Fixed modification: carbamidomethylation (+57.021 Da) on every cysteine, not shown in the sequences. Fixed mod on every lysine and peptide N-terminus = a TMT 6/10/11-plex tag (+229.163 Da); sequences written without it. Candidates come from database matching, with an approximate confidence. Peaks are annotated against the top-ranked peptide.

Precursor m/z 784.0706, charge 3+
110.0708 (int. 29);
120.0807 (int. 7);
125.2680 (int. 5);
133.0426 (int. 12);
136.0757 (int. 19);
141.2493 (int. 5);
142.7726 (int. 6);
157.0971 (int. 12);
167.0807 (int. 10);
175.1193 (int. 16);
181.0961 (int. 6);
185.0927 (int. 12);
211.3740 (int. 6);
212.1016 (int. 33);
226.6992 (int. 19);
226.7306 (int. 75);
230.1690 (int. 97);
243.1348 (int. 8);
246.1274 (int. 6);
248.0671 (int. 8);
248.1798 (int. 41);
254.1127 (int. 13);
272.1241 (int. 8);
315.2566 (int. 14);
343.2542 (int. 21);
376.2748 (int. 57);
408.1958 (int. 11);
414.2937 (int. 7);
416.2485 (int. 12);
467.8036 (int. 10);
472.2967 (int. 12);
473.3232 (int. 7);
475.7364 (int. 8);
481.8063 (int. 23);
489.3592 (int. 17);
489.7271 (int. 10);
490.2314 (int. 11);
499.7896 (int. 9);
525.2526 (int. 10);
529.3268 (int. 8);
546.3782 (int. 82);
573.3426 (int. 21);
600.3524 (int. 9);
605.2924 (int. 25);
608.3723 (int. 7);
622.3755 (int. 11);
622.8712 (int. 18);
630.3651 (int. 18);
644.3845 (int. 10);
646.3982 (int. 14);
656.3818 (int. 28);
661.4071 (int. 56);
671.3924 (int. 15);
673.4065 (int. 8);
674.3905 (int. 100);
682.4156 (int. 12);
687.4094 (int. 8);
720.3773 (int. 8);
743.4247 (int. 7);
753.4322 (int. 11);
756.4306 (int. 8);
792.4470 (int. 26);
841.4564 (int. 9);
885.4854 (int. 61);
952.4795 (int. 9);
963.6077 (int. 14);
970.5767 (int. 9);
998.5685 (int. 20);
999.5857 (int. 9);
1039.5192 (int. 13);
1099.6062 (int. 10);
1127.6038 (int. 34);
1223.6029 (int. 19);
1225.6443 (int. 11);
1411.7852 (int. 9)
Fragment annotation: y1 +K at 376.2748, y2 +L at 489.3592, y3 +G at 546.3782, y4 +N[Deamidated] at 661.4071, y5 +M at 792.4470, y6 +C at 952.4795, y9 +PSS at 1223.6029, b1 +I at 343.2542, b2 +E at 472.2967, b3 +T at 573.3426, b4 +T at 674.3905, b6 +PN at 885.4854, b7 +L at 998.5685, b8 +E at 1127.6038, y4-NH3 at 644.3845, b4-H2O at 656.3818, b5-H2O at 753.4322, a1 at 315.2566, a4 at 646.3982, a7 at 970.5767, a8 at 1099.6062, int PS-CO at 157.0971, int PS-H2O at 167.0807, int PS at 185.0927, int PN at 212.1016, int LE at 243.1348, int SC at 248.0671, int PSS-H2O at 254.1127, int PSS at 272.1241, C(cam) immonium at 133.0426, cleaved tag at 230.1690, b7 isotope at 999.5857
Possible identities:
#1 IETTPNLEPSSCMN[Deamidated]GLK	0.99
Molecular formula: C94[13C]8H170N22[15N]2O34S2; Calculated monoisotopic mass: 2349.1962 Da; Precursor mass error: -2.6 ppm; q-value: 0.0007; Precursor neutral mass: 2349.190 Da; Residues the ladder does not order: P5-N6, P9-S11

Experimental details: The sample originates from Arabidopsis thaliana. Sample details: material: whole seedlings. The proteins underwent trypsin digestion. Instrument: Q Exactive (fragmentation by HCD).